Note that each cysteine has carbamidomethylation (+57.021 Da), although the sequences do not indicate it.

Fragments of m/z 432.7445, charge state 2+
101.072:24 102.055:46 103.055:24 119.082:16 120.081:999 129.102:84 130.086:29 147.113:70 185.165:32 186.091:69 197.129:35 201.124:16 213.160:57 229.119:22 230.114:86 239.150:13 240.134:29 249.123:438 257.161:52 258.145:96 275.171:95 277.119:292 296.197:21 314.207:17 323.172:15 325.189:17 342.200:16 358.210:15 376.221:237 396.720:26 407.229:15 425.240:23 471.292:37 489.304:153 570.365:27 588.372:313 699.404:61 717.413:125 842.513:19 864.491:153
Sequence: FEVLTQK
Assignment confidence: high
PTMs: none; Chemical formula: C40H65N9O12; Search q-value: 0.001; Measured neutral mass: 863.474 Da
Assignments: 147.113 is y1 | 275.171 is y2 | 376.221 is y3 | 489.304 is y4 | 588.372 is y5 | 717.413 is y6 | 277.119 is b2 | 129.102 is y1-H2O | 130.086 is y1-NH3 | 257.161 is y2-H2O | 258.145 is y2-NH3 | 358.210 is y3-H2O | 471.292 is y4-H2O | 570.365 is y5-H2O | 699.404 is y6-H2O | 249.123 is a2 | 185.165 is int VL-CO | 201.124 is int EV-CO | 213.160 is int VL | 229.119 is int EV | 230.114 is int TQ | 296.197 is int VLT-H2O | 314.207 is int VLT | 342.200 is int EVL | 101.072 is imm(Q) | 102.055 is imm(E) | 120.081 is imm(F)

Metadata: Organism: Trypanosoma brucei. Digestion was done with trypsin. The instrument used was Q Exactive. Fragment peaks have been charge-reduced to 1+ wherever their charge could be determined.